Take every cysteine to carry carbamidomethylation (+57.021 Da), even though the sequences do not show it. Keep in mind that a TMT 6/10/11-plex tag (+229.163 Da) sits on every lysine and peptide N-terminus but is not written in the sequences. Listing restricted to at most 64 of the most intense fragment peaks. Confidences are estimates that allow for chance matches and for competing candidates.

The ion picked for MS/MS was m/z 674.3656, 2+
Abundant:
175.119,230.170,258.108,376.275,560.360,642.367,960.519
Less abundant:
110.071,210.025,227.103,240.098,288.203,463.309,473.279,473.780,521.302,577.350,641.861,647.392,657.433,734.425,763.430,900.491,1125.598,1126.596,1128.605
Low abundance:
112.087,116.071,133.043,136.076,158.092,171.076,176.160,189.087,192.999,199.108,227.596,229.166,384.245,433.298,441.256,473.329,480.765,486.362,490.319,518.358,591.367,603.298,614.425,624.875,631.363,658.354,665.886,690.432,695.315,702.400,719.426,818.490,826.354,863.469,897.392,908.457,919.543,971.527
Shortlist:
* M[Oxidation]AHWSNK (prob. 90%)
Mods: oxidation on M1; Precursor mass error: -0.3 ppm; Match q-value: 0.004; Source protein: Glutathione S-transferase Mu 1 (Gstm1, P10649); Species: Mus musculus; Observed mass: 1346.717 Da; Order not shown by the fragments: none
Peak annotations: 376.275 = y_1, 490.319 = y_2, 577.350 = y_3, 763.430 = y_4, 900.491 = y_5, 971.527 = y_6, 384.245 = b_2-CH4SO, 521.302 = b_3-CH4SO, 908.457 = b_6-CH4SO, 642.367 = p-CH4SO++, 110.071 = imm(H), 230.170 = cleaved tag

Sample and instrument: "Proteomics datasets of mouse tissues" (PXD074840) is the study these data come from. The sample was taken from Mus musculus. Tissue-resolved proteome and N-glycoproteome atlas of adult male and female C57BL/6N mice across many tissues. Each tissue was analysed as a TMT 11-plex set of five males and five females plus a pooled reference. Sample conditions: strain: C57BL/6N; sex: male and female mixed in TMT set. Proteins were cut into peptides with trypsin. Instrument: Orbitrap Exploris 240; fragmentation: HCD.